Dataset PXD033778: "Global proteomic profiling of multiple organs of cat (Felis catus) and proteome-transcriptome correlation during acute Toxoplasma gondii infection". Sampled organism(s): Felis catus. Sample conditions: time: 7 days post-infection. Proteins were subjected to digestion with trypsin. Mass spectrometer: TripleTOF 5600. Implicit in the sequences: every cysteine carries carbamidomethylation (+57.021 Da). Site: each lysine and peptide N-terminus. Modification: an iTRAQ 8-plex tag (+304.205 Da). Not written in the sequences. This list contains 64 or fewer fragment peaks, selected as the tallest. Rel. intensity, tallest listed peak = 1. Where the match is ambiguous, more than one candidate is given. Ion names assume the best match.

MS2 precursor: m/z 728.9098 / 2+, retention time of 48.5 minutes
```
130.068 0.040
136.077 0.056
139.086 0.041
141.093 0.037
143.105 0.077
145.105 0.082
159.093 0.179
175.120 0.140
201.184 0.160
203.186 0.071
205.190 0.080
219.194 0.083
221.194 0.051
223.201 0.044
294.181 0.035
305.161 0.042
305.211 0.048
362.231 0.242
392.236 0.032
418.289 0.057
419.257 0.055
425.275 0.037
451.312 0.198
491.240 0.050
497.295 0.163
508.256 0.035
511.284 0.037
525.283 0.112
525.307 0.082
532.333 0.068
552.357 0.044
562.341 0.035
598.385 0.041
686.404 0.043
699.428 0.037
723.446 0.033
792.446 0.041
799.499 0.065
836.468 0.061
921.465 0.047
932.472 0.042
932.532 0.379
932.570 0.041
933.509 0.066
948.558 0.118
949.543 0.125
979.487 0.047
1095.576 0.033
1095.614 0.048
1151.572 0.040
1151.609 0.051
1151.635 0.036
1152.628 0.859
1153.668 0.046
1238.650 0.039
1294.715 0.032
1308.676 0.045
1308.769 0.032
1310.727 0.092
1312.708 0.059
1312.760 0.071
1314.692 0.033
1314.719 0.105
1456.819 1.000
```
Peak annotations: 175.120: y1 +R, 932.532: y7, 1095.614: y8 +Y, 362.231: b1 +G, 525.307: b2 +Y, 836.468: b5 +PTL, 305.161: y2-NH3, 491.240: y3-NH3, 497.295: a2, 1456.819: prec, 425.275: internal-PTLL, 136.077: immonium Y, 159.093: immonium W, 305.211: whole tag
Best hit: GYPTLLWFR (prob. 90%)
Modified residues: only the fixed ones; Elemental formula: C65[13C]7H105N16[15N]O15; Theoretical neutral mass: 1455.8181 Da; Error: -9.0 ppm; Backbone bonds with an ion: 4 of 8; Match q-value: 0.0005; Source protein: protein disulfide-isomerase (TXNDC5, A0ABI7XHH0); Residues: 264-272; Protein's organism: Felis catus